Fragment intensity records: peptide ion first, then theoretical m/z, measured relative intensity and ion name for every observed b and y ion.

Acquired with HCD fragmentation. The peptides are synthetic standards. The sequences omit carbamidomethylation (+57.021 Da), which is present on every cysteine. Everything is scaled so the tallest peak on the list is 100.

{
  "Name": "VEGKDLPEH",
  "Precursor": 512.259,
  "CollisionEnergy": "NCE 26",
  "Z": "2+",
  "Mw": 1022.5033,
  "data": [
  {"peak_mz": 156.0768, "int": 75.0, "annotation": "y(1)"},
  {"peak_mz": 229.1183, "int": 50.0, "annotation": "b(2)"},
  {"peak_mz": 285.1194, "int": 6.0, "annotation": "y(2)"},
  {"peak_mz": 286.1397, "int": 5.0, "annotation": "b(3)"},
  {"peak_mz": 369.6927, "int": 3.0, "annotation": "y(6)^2"},
  {"peak_mz": 370.2029, "int": 1.0, "annotation": "b(7)^2"},
  {"peak_mz": 382.1721, "int": 42.0, "annotation": "y(3)"},
  {"peak_mz": 398.2034, "int": 94.0, "annotation": "y(7)^2"},
  {"peak_mz": 414.2347, "int": 8.0, "annotation": "b(4)"},
  {"peak_mz": 462.7247, "int": 50.0, "annotation": "y(8)^2"},
  {"peak_mz": 495.2562, "int": 21.0, "annotation": "y(4)"},
  {"peak_mz": 529.2617, "int": 15.0, "annotation": "b(5)"},
  {"peak_mz": 610.2831, "int": 31.0, "annotation": "y(5)"},
  {"peak_mz": 642.3457, "int": 28.0, "annotation": "b(6)"},
  {"peak_mz": 738.3781, "int": 6.0, "annotation": "y(6)"},
  {"peak_mz": 739.3985, "int": 5.0, "annotation": "b(7)"},
  {"peak_mz": 795.3995, "int": 100.0, "annotation": "y(7)"},
  {"peak_mz": 868.4411, "int": 46.0, "annotation": "b(8)"},
  {"peak_mz": 924.4421, "int": 21.0, "annotation": "y(8)"}
]
}

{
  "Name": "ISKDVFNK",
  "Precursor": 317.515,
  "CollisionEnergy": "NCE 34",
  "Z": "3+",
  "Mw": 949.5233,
  "data": [
  {"peak_mz": 147.1128, "int": 98.0, "annotation": "y(1)"},
  {"peak_mz": 201.1234, "int": 4.0, "annotation": "b(2)"},
  {"peak_mz": 261.1557, "int": 100.0, "annotation": "y(2)"},
  {"peak_mz": 329.2183, "int": 3.0, "annotation": "b(3)"},
  {"peak_mz": 375.7109, "int": 11.0, "annotation": "y(6)^2"},
  {"peak_mz": 408.2242, "int": 67.0, "annotation": "y(3)"},
  {"peak_mz": 444.2453, "int": 3.0, "annotation": "b(4)"},
  {"peak_mz": 507.2926, "int": 24.0, "annotation": "y(4)"},
  {"peak_mz": 622.3195, "int": 79.0, "annotation": "y(5)"}
]
}

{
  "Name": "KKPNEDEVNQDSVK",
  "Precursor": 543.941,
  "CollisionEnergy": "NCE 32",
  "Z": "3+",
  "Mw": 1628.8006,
  "data": [
  {"peak_mz": 129.1022, "int": 66.0, "annotation": "b(2)^2"},
  {"peak_mz": 147.1128, "int": 32.0, "annotation": "y(1)"},
  {"peak_mz": 246.1812, "int": 4.0, "annotation": "y(2)"},
  {"peak_mz": 257.1972, "int": 7.0, "annotation": "b(2)"},
  {"peak_mz": 333.2133, "int": 15.0, "annotation": "y(3)"},
  {"peak_mz": 356.6848, "int": 15.0, "annotation": "b(6)^2"},
  {"peak_mz": 421.2061, "int": 12.0, "annotation": "b(7)^2"},
  {"peak_mz": 448.2402, "int": 21.0, "annotation": "y(4)"},
  {"peak_mz": 470.7404, "int": 14.0, "annotation": "b(8)^2"},
  {"peak_mz": 576.2988, "int": 20.0, "annotation": "y(5)"},
  {"peak_mz": 649.3046, "int": 7.0, "annotation": "b(11)^2"},
  {"peak_mz": 690.3417, "int": 100.0, "annotation": "y(6)"},
  {"peak_mz": 692.8206, "int": 6.0, "annotation": "b(12)^2"},
  {"peak_mz": 712.3624, "int": 10.0, "annotation": "b(6)"},
  {"peak_mz": 751.3601, "int": 9.0, "annotation": "y(13)^2"},
  {"peak_mz": 789.4101, "int": 25.0, "annotation": "y(7)"},
  {"peak_mz": 841.4050, "int": 24.0, "annotation": "b(7)"},
  {"peak_mz": 1033.4796, "int": 8.0, "annotation": "y(9)"}
]
}

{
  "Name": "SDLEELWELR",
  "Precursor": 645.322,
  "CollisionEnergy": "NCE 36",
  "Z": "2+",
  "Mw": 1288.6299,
  "data": [
  {"peak_mz": 175.1190, "int": 48.0, "annotation": "y(1)"},
  {"peak_mz": 203.0663, "int": 40.0, "annotation": "b(2)"},
  {"peak_mz": 288.2030, "int": 68.0, "annotation": "y(2)"},
  {"peak_mz": 316.1503, "int": 26.0, "annotation": "b(3)"},
  {"peak_mz": 417.2456, "int": 25.0, "annotation": "y(3)"},
  {"peak_mz": 445.1929, "int": 10.0, "annotation": "b(4)"},
  {"peak_mz": 603.3250, "int": 88.0, "annotation": "y(4)"},
  {"peak_mz": 716.4090, "int": 77.0, "annotation": "y(5)"},
  {"peak_mz": 845.4516, "int": 100.0, "annotation": "y(6)"},
  {"peak_mz": 974.4942, "int": 89.0, "annotation": "y(7)"},
  {"peak_mz": 1087.5782, "int": 21.0, "annotation": "y(8)"}
]
}

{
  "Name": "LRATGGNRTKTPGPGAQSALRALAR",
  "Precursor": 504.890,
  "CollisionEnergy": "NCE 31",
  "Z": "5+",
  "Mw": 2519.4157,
  "data": [
  {"peak_mz": 175.1190, "int": 9.0, "annotation": "y(1)"},
  {"peak_mz": 246.1561, "int": 1.0, "annotation": "y(2)"},
  {"peak_mz": 270.1924, "int": 2.0, "annotation": "b(2)"},
  {"peak_mz": 359.2401, "int": 2.0, "annotation": "y(3)"},
  {"peak_mz": 371.8878, "int": 1.0, "annotation": "y(11)^3"},
  {"peak_mz": 385.7534, "int": 2.0, "annotation": "y(7)^2"},
  {"peak_mz": 386.2230, "int": 11.0, "annotation": "b(11)^3"},
  {"peak_mz": 404.2387, "int": 93.0, "annotation": "y(12)^3"},
  {"peak_mz": 413.7357, "int": 4.0, "annotation": "b(8)^2"},
  {"peak_mz": 418.5739, "int": 15.0, "annotation": "b(12)^3"},
  {"peak_mz": 423.2458, "int": 5.0, "annotation": "y(13)^3"},
  {"peak_mz": 429.2694, "int": 20.0, "annotation": "y(8)^2"},
  {"peak_mz": 430.2773, "int": 7.0, "annotation": "y(4)"},
  {"peak_mz": 437.5811, "int": 27.0, "annotation": "b(13)^3"},
  {"peak_mz": 455.5967, "int": 41.0, "annotation": "y(14)^3"},
  {"peak_mz": 464.2596, "int": 8.0, "annotation": "b(9)^2"},
  {"peak_mz": 469.9320, "int": 10.0, "annotation": "b(14)^3"},
  {"peak_mz": 488.9392, "int": 4.0, "annotation": "b(15)^3"},
  {"peak_mz": 489.2793, "int": 7.0, "annotation": "y(15)^3"},
  {"peak_mz": 493.2987, "int": 31.0, "annotation": "y(9)^2"},
  {"peak_mz": 499.2987, "int": 2.0, "annotation": "b(5)"},
  {"peak_mz": 512.6182, "int": 8.0, "annotation": "b(16)^3"},
  {"peak_mz": 528.3071, "int": 29.0, "annotation": "b(10)^2"},
  {"peak_mz": 528.8173, "int": 40.0, "annotation": "y(10)^2"},
  {"peak_mz": 555.3044, "int": 4.0, "annotation": "b(17)^3"},
  {"peak_mz": 556.3202, "int": 4.0, "annotation": "b(6)"},
  {"peak_mz": 557.3280, "int": 100.0, "annotation": "y(11)^2"},
  {"peak_mz": 578.8309, "int": 20.0, "annotation": "b(11)^2"},
  {"peak_mz": 584.3151, "int": 3.0, "annotation": "b(18)^3"},
  {"peak_mz": 605.8544, "int": 73.0, "annotation": "y(12)^2"},
  {"peak_mz": 627.3573, "int": 2.0, "annotation": "b(12)^2"},
  {"peak_mz": 634.3651, "int": 52.0, "annotation": "y(13)^2"},
  {"peak_mz": 655.8680, "int": 46.0, "annotation": "b(13)^2"},
  {"peak_mz": 670.3631, "int": 1.0, "annotation": "b(7)"},
  {"peak_mz": 682.8915, "int": 17.0, "annotation": "y(14)^2"},
  {"peak_mz": 733.4153, "int": 2.0, "annotation": "y(15)^2"},
  {"peak_mz": 768.4237, "int": 1.0, "annotation": "b(16)^2"}
]
}

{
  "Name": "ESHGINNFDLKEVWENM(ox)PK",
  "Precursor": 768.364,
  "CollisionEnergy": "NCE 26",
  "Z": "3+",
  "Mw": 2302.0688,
  "data": [
  {"peak_mz": 244.1656, "int": 37.5, "annotation": "y(2)"},
  {"peak_mz": 354.1408, "int": 25.0, "annotation": "b(3)"},
  {"peak_mz": 391.2010, "int": 6.2, "annotation": "y(3)"},
  {"peak_mz": 411.1623, "int": 18.8, "annotation": "b(4)"},
  {"peak_mz": 505.2439, "int": 25.0, "annotation": "y(4)"},
  {"peak_mz": 507.7174, "int": 12.5, "annotation": "b(9)^2"},
  {"peak_mz": 524.2463, "int": 18.8, "annotation": "b(5)"},
  {"peak_mz": 588.7896, "int": 25.0, "annotation": "y(9)^2"},
  {"peak_mz": 628.3069, "int": 12.5, "annotation": "b(11)^2"},
  {"peak_mz": 634.2865, "int": 25.0, "annotation": "y(5)"},
  {"peak_mz": 645.3315, "int": 87.5, "annotation": "y(10)^2"},
  {"peak_mz": 692.8282, "int": 43.8, "annotation": "b(12)^2"},
  {"peak_mz": 742.3624, "int": 31.2, "annotation": "b(13)^2"},
  {"peak_mz": 752.3322, "int": 12.5, "annotation": "b(7)"},
  {"peak_mz": 776.3792, "int": 6.2, "annotation": "y(12)^2"},
  {"peak_mz": 820.3658, "int": 93.8, "annotation": "y(6)"},
  {"peak_mz": 833.4007, "int": 6.2, "annotation": "y(13)^2"},
  {"peak_mz": 890.4222, "int": 31.2, "annotation": "y(14)^2"},
  {"peak_mz": 899.4006, "int": 12.5, "annotation": "b(8)"},
  {"peak_mz": 919.4342, "int": 56.2, "annotation": "y(7)"},
  {"peak_mz": 946.9642, "int": 18.8, "annotation": "y(15)^2"},
  {"peak_mz": 975.4749, "int": 100.0, "annotation": "y(16)^2"},
  {"peak_mz": 1014.4276, "int": 56.2, "annotation": "b(9)"},
  {"peak_mz": 1030.4625, "int": 12.5, "annotation": "b(17)^2"},
  {"peak_mz": 1044.0044, "int": 12.5, "annotation": "y(17)^2"},
  {"peak_mz": 1048.4768, "int": 75.0, "annotation": "y(8)"},
  {"peak_mz": 1127.5116, "int": 43.8, "annotation": "b(10)"},
  {"peak_mz": 1176.5718, "int": 18.8, "annotation": "y(9)"}
]
}

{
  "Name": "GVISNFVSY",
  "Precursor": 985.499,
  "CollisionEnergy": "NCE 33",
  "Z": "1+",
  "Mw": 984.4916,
  "data": [
  {"peak_mz": 157.0972, "int": 14.0, "annotation": "b(2)"},
  {"peak_mz": 182.0812, "int": 8.0, "annotation": "y(1)"},
  {"peak_mz": 269.1132, "int": 34.0, "annotation": "y(2)"},
  {"peak_mz": 270.1812, "int": 57.0, "annotation": "b(3)"},
  {"peak_mz": 357.2133, "int": 27.0, "annotation": "b(4)"},
  {"peak_mz": 368.1816, "int": 7.0, "annotation": "y(3)"},
  {"peak_mz": 471.2562, "int": 13.0, "annotation": "b(5)"},
  {"peak_mz": 618.3246, "int": 100.0, "annotation": "b(6)"},
  {"peak_mz": 717.3930, "int": 22.0, "annotation": "b(7)"},
  {"peak_mz": 804.4250, "int": 8.0, "annotation": "b(8)"}
]
}

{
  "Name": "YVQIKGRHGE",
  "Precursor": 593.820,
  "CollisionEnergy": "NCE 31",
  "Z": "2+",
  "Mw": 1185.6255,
  "data": [
  {"peak_mz": 148.0604, "int": 3.0, "annotation": "y(1)"},
  {"peak_mz": 263.1390, "int": 35.0, "annotation": "b(2)"},
  {"peak_mz": 342.1408, "int": 15.0, "annotation": "y(3)"},
  {"peak_mz": 391.1976, "int": 100.0, "annotation": "b(3)"},
  {"peak_mz": 398.7249, "int": 6.0, "annotation": "y(7)^2"},
  {"peak_mz": 462.7541, "int": 75.0, "annotation": "y(8)^2"},
  {"peak_mz": 491.7827, "int": 15.0, "annotation": "b(8)^2"},
  {"peak_mz": 498.2419, "int": 3.0, "annotation": "y(4)"},
  {"peak_mz": 504.2816, "int": 14.0, "annotation": "b(4)"},
  {"peak_mz": 512.2883, "int": 50.0, "annotation": "y(9)^2"},
  {"peak_mz": 520.2934, "int": 10.0, "annotation": "b(9)^2"},
  {"peak_mz": 555.2634, "int": 73.0, "annotation": "y(5)"},
  {"peak_mz": 683.3583, "int": 92.0, "annotation": "y(6)"},
  {"peak_mz": 796.4424, "int": 64.0, "annotation": "y(7)"},
  {"peak_mz": 845.4992, "int": 7.0, "annotation": "b(7)"},
  {"peak_mz": 924.5010, "int": 61.0, "annotation": "y(8)"}
]
}

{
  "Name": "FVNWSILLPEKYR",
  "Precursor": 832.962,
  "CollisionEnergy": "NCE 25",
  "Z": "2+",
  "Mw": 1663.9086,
  "data": [
  {"peak_mz": 247.1441, "int": 11.1, "annotation": "b(2)"},
  {"peak_mz": 361.1870, "int": 44.4, "annotation": "b(3)"},
  {"peak_mz": 547.2664, "int": 22.2, "annotation": "b(4)"},
  {"peak_mz": 652.8717, "int": 22.2, "annotation": "y(10)^2"},
  {"peak_mz": 692.3726, "int": 100.0, "annotation": "y(5)"},
  {"peak_mz": 709.8932, "int": 77.8, "annotation": "y(11)^2"},
  {"peak_mz": 805.4567, "int": 55.6, "annotation": "y(6)"},
  {"peak_mz": 860.4665, "int": 11.1, "annotation": "b(7)"},
  {"peak_mz": 918.5407, "int": 77.8, "annotation": "y(7)"},
  {"peak_mz": 973.5505, "int": 11.1, "annotation": "b(8)"},
  {"peak_mz": 1031.6248, "int": 33.3, "annotation": "y(8)"},
  {"peak_mz": 1118.6569, "int": 55.6, "annotation": "y(9)"},
  {"peak_mz": 1304.7361, "int": 22.2, "annotation": "y(10)"},
  {"peak_mz": 1418.7791, "int": 11.1, "annotation": "y(11)"}
]
}